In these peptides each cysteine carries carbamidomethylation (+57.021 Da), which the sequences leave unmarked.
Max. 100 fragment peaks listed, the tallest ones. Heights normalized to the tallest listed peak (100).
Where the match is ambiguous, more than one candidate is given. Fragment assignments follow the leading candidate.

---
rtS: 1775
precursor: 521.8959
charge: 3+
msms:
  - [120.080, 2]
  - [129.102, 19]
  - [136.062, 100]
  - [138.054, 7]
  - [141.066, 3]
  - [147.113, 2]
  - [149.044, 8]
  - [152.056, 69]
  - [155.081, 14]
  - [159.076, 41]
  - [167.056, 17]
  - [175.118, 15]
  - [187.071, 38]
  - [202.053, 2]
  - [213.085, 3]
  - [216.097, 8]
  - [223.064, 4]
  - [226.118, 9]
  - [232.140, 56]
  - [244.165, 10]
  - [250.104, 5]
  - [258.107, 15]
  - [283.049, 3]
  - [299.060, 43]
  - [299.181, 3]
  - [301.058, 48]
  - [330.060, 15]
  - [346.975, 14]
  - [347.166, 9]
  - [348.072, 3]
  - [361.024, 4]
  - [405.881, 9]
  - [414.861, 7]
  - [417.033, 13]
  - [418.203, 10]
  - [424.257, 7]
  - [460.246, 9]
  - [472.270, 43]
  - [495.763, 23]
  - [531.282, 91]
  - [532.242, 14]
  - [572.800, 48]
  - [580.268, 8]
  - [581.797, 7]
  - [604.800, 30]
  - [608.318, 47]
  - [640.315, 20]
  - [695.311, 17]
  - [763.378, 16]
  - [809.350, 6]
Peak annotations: 175.118 y1 +R; 232.140 y2 +G; 347.166 y3 +D; 460.246 y4 +I; 580.268 y10 2+; 187.071 b2 +DA; 258.107 b3 +A; 763.378 y7-H3PO4; 495.763 y9-H3PO4 2+; 531.282 y10-H3PO4 2+; 604.800 y11-H3PO4 2+; 640.315 y12-H3PO4 2+; 159.076 a2; 299.181 internal-AAR
Ranking:
1. DAAM(+15.99)AARPHS(+79.97)IDGR - 99%
Elemental formula: C59H99N22O24PS | Monoisotopic mass: 1562.6661 Da | Precursor error: -0.1 ppm | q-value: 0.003 | Protein: Heterogeneous nuclear ribonucleoproteins A2/B1 (HNRNPA2B1, P22626) | Taxon: Homo sapiens | Neutral mass: 1562.666 Da | Residues the ladder does not order: D1-A2, A5-S10

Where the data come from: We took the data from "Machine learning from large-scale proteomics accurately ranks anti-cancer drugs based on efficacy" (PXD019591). Taxonomy: Homo sapiens. Proteomic and phosphoproteomic profiling of a panel of AML, esophageal and hepatocellular carcinoma cell lines, each grown in three independent cultures, to train a machine learning model that ranks anti-cancer drugs by efficacy. Runs are basal profiles without drug treatment. Urea lysis, trypsin digestion, Oasis HLB desalting, TiO2 phosphopeptide enrichment; LC-MS/MS on Dionex UltiMate 3000 with Q Exactive Plus, 60 min gradient, data-dependent HCD acquisition. Experimental condition: material: cancer cell line. Protease for the digest: trypsin. The experiment used Q Exactive Plus as its mass spectrometer.